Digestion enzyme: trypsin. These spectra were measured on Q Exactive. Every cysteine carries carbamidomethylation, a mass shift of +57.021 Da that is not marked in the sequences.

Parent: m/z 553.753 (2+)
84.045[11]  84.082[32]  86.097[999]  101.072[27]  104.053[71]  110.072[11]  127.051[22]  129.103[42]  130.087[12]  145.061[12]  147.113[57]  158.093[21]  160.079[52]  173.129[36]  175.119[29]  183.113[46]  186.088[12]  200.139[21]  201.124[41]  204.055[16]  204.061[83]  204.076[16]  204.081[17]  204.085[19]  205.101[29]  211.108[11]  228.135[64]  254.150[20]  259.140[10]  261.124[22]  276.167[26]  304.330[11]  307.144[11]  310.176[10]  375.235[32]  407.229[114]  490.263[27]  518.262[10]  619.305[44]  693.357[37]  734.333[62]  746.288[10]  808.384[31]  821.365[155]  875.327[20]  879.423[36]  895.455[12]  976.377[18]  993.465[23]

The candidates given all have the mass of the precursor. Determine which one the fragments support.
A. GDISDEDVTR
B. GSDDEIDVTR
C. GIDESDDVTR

The peptide is GDISDEDVTR (A).

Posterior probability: 0.99
Assigned peaks: {"y1": 175.12, "y2": 276.17, "y3": 375.24, "y4": 490.26, "y5": 619.31, "y6": 734.33, "y7": 821.37, "y1-NH3": 158.09, "y2-NH3": 259.14, "a2": 145.06, "int(IS-CO)": 173.13, "int(IS-H2O)": 183.11, "int(IS)": 201.12, "immonium E-H2O": 84.05, "immonium L/I": 86.10}
Apparently also in the isolation window: INADSAQPYK (2+), giving y1 147.11, b2 228.14, y2 310.18, y3 407.23, y6 693.36, y7 808.38, y8 879.42, y9 993.47